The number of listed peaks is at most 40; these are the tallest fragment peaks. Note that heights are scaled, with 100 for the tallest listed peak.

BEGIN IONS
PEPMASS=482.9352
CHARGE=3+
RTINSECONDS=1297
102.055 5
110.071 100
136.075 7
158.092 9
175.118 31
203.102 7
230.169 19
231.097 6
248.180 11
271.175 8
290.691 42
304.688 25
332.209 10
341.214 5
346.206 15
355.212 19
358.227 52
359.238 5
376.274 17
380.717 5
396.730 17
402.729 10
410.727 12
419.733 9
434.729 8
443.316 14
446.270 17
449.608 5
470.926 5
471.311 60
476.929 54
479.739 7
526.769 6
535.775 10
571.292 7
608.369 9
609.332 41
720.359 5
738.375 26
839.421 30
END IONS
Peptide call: [+229.1629]-QIHTEYSALR
Estimated confidence: confident, 99%
Molecular formula: C61[13C]4H104N17[15N]O19 | Error: +0.6 ppm | Share of listed intensity explained: 81% | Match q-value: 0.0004 | Measured neutral mass: 1445.784 Da | Order not fixed by the main ion series: A8-L9
Annotated peaks: 175.118 (y1), 359.238 (y3), 446.270 (y4), 609.332 (y5), 738.375 (y6), 839.421 (y7), 358.227 (b1), 471.311 (b2), 608.369 (b3), 304.688 (b3(2+)), 355.212 (b4(2+)), 419.733 (b5(2+)), 158.092 (y1-NH3), 271.175 (y2-NH3), 720.359 (y6-H2O), 479.739 (y8-H2O(2+)), 346.206 (b4-H2O(2+)), 410.727 (b5-H2O(2+)), 535.775 (b7-H2O(2+)), 571.292 (b8-H2O(2+)), 443.316 (a2), 476.929 (prec-H2O(3+)), 203.102 (int TE-CO), 231.097 (int TE), 102.055 (E immonium), 110.071 (H immonium), 136.075 (Y immonium), 230.169 (cleaved tag)

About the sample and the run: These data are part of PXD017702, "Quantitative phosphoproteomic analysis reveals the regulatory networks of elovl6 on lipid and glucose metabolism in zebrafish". The sample material stems from Danio rerio. The sample: material: liver; extract: IMAC phosphopeptide enrichment; tmt mix: wild type and elovl6 knockout livers. Proteins were subjected to digestion with trypsin. Tandem mass spectra were obtained on Q Exactive Plus by means of HCD fragmentation.